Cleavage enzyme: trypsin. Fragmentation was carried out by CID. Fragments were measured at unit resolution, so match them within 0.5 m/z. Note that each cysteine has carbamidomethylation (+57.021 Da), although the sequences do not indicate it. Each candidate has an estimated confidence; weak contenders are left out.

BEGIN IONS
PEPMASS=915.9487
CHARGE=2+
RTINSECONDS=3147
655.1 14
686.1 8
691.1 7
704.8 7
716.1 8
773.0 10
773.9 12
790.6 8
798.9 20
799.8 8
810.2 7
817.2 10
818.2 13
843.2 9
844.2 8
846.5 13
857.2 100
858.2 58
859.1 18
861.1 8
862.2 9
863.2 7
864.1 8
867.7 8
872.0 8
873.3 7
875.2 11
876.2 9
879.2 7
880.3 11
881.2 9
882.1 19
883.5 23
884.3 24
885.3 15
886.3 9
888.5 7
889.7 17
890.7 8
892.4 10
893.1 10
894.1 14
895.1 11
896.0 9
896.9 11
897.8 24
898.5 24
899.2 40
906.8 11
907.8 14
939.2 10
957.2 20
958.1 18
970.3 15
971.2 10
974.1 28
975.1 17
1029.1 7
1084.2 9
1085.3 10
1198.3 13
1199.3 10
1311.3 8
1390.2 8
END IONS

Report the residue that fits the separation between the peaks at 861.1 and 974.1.
The gap amounts to 113.0; the matching residue is leucine or isoleucine (L/I) at residue mass 113.1.

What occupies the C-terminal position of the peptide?
The residue is lysine (K).

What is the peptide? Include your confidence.
SM(+15.99)LGDLNNLPQEDQLK - 0.99

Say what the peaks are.
857.2 y7+, 970.3 y8+, 1084.2 y9+, 1198.3 y10+, 798.9 y14++, 861.1 b8+, 974.1 b9+, 704.8 y12-H2O++, 957.2 b9-NH3+, 906.8 p-H2O++, 858.2 y7+ 13C, 971.2 y8+ 13C, 975.1 b9+ 13C

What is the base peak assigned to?
The signal at m/z 857.2 corresponds to y7+, namely the last 7 residues (PQEDQLK), charge 1+.

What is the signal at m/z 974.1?
m/z 974.1 is due to b9+, that is, the first 9 residues (SMLGDLNNL), charge 1+.

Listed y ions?
y7, y8, y9, y10 and y14.